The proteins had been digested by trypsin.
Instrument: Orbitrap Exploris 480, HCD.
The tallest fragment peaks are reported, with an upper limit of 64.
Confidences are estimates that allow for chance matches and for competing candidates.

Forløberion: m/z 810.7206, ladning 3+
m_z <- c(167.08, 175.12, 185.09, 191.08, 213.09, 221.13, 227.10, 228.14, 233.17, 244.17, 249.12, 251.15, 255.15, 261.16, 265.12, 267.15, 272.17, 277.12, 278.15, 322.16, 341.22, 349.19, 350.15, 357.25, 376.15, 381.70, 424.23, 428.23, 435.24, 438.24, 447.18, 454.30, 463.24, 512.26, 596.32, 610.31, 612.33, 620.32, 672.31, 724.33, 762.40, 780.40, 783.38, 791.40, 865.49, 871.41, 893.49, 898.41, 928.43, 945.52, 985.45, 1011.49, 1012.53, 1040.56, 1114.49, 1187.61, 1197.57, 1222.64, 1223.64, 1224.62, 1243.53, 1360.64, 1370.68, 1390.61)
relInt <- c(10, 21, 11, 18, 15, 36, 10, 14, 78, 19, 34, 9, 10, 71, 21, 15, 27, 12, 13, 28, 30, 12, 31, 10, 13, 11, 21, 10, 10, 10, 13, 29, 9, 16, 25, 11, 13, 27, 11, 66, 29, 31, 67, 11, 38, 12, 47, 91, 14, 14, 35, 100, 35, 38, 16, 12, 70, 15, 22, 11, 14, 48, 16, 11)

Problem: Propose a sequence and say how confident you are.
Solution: GRDVPAPSIFFEEGGFPDYAMK
How sure: 99%

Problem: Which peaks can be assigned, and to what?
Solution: 278.15 -> y2, 349.19 -> y3, 376.15 -> internal PDY, 381.70 -> b8-H2O^2+, 428.23 -> b4, 438.24 -> b9-H2O^2+, 512.26 -> y4, 596.32 -> b6, 724.33 -> y6, 762.40 -> b8-H2O, 780.40 -> b8, 865.49 -> a9, 871.41 -> y7, 893.49 -> b9, 928.43 -> y8, 985.45 -> y9, 1040.56 -> b10, 1114.49 -> y10, 1243.53 -> y11, 1390.61 -> y12
Probable co-eluting peptide: FLYWIDYGQYPR [z=2] - 175.12 -> y1, 261.16 -> b2, 272.17 -> y2, 435.24 -> y3, 620.32 -> y5, 783.38 -> y6, 898.41 -> y7, 1011.49 -> y8, 1197.57 -> y9, 1360.64 -> y10